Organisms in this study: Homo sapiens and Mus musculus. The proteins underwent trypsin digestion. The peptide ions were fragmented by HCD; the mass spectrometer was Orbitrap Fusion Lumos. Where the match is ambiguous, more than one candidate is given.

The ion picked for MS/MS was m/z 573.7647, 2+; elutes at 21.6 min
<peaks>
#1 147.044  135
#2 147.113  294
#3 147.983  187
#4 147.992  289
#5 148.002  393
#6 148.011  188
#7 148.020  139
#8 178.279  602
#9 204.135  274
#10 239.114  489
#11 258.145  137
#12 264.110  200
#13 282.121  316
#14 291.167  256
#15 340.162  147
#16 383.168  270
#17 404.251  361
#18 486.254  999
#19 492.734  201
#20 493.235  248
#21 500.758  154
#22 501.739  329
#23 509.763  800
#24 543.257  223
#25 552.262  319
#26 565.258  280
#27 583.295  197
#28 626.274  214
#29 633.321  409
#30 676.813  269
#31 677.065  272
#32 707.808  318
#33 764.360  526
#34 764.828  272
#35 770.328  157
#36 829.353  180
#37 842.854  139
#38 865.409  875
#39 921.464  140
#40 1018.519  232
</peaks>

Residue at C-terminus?
Lysine, K.

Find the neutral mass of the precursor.
1145.515 Da, where the mass equals 2 times (m/z − 1.00728).

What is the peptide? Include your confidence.
[+43.0058]-THTMGGDLSGK
Conf.: 90%

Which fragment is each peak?
147.113	y1
204.135	y2
258.145	LSG internal
264.110	b2-H2O
282.121	b2
291.167	y3
383.168	b3
404.251	y4
492.734	y10-H2O(2+)
493.235	y10-H2O(2+)+i
501.739	y10(2+)
633.321	y7
764.360	y8
865.409	y9

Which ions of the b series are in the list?
b2 and b3.

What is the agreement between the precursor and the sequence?
Taking 573.7640 as the calculated m/z, the error equals +1.2 ppm.